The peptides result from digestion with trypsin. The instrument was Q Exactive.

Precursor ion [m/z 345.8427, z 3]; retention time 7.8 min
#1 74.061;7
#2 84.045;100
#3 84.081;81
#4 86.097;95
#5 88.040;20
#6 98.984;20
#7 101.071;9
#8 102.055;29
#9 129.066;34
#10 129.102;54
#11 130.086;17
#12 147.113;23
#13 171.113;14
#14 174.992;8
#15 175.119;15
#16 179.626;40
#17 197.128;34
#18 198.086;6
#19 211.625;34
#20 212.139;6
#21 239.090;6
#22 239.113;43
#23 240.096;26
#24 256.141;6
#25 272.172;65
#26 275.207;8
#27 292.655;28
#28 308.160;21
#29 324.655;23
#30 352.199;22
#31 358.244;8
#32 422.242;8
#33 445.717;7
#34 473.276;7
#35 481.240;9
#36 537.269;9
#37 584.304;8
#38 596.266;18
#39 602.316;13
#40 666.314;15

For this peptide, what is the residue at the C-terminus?
Lysine, K.

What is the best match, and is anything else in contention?
QQIEDM(+15.99)KK (almost certain, 99%)

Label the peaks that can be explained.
{"imm E-H2O": 84.05, "imm L/I": 86.10, "imm K-NH3": 84.08, "y1-H2O": 129.10, "b2-H2O": 239.11, "y3-CH4SO^2+": 179.63, "y3^2+": 211.63, "imm E": 102.06, "b2-NH3": 240.10, "y5-H2O^2+": 324.66, "y1": 147.11, "b3-H2O": 352.20, "imm D": 88.04, "b5-H2O": 596.27, "y1-NH3": 130.09, "y5": 666.31, "y5-CH4SO": 602.32, "b4-H2O": 481.24, "a1": 101.07, "y4": 537.27, "y3": 422.24, "y2": 275.21, "y3-CH4SO": 358.24, "y1^2+": 74.06, "y7-NH3^2+": 445.72}